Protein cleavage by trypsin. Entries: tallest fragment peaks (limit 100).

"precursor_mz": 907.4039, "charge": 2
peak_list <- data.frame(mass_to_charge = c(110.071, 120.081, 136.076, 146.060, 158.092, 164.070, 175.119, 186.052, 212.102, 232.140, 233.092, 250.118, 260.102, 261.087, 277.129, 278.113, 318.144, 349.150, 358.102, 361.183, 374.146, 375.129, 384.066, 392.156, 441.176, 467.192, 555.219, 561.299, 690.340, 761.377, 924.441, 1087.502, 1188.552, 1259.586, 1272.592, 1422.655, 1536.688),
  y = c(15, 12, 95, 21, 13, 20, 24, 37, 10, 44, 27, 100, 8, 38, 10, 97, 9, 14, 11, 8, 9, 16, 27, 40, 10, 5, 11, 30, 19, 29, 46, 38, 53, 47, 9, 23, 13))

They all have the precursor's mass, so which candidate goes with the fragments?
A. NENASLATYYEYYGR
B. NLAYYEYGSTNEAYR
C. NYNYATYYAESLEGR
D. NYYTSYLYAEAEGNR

(C)
Counting the matched b and y ions gives 2 for A, 1 for B, 15 for C and 5 for D.

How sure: 99%
Explained peaks: {"a2": 250.118, "b2": 278.113, "immonium Y": 136.076, "y10": 1188.552, "y11": 1259.586, "y8": 924.441, "y2": 232.140, "b3": 392.156, "y9": 1087.502, "b2-NH3": 261.087, "y5": 561.299, "y7": 761.377, "y1": 175.119, "y12": 1422.655, "y6": 690.340, "b3-NH3": 375.129, "internal NYA": 349.150, "y1-NH3": 158.092, "y13": 1536.688, "b4": 555.219, "internal YNY": 441.176, "b3-H2O": 374.146, "y3": 361.183, "b2-H2O": 260.102}